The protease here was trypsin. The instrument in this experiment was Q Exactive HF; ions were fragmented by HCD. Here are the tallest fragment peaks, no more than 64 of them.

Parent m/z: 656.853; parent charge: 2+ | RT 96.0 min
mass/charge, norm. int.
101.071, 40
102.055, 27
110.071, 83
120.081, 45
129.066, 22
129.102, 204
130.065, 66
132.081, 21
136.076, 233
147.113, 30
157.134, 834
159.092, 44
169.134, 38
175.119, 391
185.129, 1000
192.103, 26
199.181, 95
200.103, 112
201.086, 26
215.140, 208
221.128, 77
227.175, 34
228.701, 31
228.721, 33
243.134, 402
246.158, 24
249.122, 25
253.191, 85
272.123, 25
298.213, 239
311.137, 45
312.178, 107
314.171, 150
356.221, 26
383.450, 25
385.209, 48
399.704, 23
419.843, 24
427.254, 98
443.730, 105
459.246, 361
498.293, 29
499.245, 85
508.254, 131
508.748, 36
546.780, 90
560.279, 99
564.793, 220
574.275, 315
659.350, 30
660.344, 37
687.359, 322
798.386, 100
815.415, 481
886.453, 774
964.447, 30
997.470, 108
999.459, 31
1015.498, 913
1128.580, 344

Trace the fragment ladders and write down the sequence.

Since the precursor at m/z 656.853 has charge 2+, its neutral mass is 1311.691 Da.

The y ladder begins at 19.018 (water plus a proton) and is read from the C-terminus:
y1 175.119: +156.101 = R
y2 312.178: +137.059 = H
y3 459.246: +147.068 = F
y4 574.275: +115.029 = D
y5 687.359: +113.084 = L/I
y6 815.415: +128.056 = Q
y7 886.453: +71.038 = A
y8 1015.498: +129.045 = E
y9 1128.580: +113.082 = L/I
Interval from the last y ion to the full peptide (MH+): 184.12 = a gap that may be A + L/I (this step gives no order)

Stepping through the b ions from the N-terminus, beginning from a proton (1.007):
b2 185.129: +184.122 = a gap that may be A + L/I (this step gives no order)
b3 298.213: +113.084 = L/I
b4 427.254: +129.041 = E
b5 498.293: +71.039 = A

Sequence with mass gaps: {184.122}LEAQLDFHR. Any L could be I.

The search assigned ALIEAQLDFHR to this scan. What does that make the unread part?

- AL: calculated 184.121, observed 184.122
The peptide's calculated mass is 1311.694 Da.

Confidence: high
Annotation:
imm Q: 101.071
imm E: 102.055
imm H: 110.071
imm F: 120.081
a2+: 157.134
y1+: 175.119
b2+: 185.129
int LI-CO: 199.181
int AQ: 200.103
int EA: 201.086
int IE-CO: 215.140
int LI: 227.175
int IE: 243.134
b3+: 298.213
y2+: 312.178
int IEA: 314.171
int LIE: 356.221
b4+: 427.254
y7++: 443.730
y3+: 459.246
b5+: 498.293
y8-H2O++: 499.245
y8++: 508.254
y9++: 564.793
y4+: 574.275
y5+: 687.359
y6-NH3+: 798.386
y6+: 815.415
y7+: 886.453
y8+: 1015.498
y9+: 1128.580